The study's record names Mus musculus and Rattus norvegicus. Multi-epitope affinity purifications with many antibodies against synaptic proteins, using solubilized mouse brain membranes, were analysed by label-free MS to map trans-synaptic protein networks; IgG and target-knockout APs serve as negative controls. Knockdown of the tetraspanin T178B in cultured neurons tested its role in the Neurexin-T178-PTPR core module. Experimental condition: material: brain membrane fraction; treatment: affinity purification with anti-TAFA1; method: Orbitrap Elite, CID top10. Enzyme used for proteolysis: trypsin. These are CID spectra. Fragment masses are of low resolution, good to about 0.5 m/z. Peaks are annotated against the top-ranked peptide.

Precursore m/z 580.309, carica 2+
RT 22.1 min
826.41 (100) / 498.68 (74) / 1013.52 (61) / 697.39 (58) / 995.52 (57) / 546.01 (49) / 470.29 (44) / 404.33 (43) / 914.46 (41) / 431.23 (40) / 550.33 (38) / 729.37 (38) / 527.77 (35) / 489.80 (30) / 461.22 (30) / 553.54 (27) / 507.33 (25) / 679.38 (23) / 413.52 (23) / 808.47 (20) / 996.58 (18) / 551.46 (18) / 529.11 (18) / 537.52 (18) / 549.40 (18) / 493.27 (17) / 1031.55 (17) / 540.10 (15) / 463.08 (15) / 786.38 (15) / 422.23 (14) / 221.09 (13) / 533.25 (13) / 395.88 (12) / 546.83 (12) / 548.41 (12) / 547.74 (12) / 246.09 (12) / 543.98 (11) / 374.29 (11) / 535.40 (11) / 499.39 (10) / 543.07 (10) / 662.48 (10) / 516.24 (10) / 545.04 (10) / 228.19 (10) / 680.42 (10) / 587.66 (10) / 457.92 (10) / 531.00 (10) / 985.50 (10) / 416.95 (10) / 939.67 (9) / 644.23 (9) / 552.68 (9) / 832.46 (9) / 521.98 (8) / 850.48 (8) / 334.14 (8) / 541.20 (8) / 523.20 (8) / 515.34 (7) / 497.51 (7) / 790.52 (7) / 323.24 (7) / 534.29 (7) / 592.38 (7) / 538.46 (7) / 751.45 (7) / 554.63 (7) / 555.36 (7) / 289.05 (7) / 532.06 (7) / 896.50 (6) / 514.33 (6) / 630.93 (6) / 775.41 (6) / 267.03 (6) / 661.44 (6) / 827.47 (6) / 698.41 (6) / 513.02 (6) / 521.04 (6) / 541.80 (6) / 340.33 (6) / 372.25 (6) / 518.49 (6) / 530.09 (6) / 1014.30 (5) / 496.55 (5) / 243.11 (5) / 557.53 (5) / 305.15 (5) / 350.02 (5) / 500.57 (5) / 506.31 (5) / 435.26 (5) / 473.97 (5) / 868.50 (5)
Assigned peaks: [(246.09, "y2 +VK"), (374.29, "y3 +K"), (431.23, "y4 +G"), (697.39, "y6 +EH"), (826.41, "y7 +E"), (939.67, "y8 +I"), (470.29, "y8++"), (996.58, "y9 +G"), (221.09, "b2 +YG"), (334.14, "b3 +I"), (592.38, "b5 +EE"), (729.37, "b6 +H"), (786.38, "b7 +G"), (914.46, "b8 +K"), (1013.52, "b9 +V"), (228.19, "y2-H2O"), (679.38, "y6-H2O"), (808.47, "y7-H2O"), (896.50, "b8-H2O"), (995.52, "b9-H2O"), (435.26, "a4"), (985.50, "a9"), (698.41, "y6 M+1"), (827.47, "y7 M+1")]
Best candidate: YGIEEHGKVK, 99%
Modified residues: none
Chemical formula: C52H82N14O16
Monoisotopic mass: 1158.6033 Da
Bonds covered: 9 of 9
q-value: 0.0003
Order not shown by the fragments: none